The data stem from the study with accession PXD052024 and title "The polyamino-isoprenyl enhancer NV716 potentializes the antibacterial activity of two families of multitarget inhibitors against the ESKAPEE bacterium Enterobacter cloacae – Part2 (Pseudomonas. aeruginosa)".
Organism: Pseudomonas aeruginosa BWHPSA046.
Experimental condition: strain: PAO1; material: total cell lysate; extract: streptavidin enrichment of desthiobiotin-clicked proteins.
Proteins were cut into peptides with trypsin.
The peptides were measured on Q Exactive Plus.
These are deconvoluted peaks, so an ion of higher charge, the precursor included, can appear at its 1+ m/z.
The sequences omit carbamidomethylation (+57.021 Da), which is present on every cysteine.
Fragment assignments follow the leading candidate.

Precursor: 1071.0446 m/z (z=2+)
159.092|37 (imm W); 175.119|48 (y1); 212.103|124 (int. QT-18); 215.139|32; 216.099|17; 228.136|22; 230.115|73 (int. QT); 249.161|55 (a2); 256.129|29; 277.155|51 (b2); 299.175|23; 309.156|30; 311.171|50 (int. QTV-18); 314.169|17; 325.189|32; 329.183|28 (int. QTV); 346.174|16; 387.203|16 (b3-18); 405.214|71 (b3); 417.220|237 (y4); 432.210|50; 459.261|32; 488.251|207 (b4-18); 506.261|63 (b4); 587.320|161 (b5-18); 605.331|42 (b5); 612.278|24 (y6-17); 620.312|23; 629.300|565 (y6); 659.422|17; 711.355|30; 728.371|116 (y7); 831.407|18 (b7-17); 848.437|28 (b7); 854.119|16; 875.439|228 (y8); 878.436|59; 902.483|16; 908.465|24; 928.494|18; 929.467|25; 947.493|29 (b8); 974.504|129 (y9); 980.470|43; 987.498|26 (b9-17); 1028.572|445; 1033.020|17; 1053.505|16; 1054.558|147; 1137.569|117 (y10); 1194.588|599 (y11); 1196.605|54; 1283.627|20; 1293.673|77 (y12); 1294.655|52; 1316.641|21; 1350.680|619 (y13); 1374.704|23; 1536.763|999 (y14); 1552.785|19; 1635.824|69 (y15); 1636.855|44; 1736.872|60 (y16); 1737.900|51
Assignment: YIQTVWGVGYVFVPDGNAR
Match confidence: 0.99
PTMs: none | Formula: C101H145N25O27 | Cleavages seen: 14 of 18 | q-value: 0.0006 | Measured neutral mass: 2140.075 Da | Stretches of unproven order: Y1-I2, P14-D15, G16-A18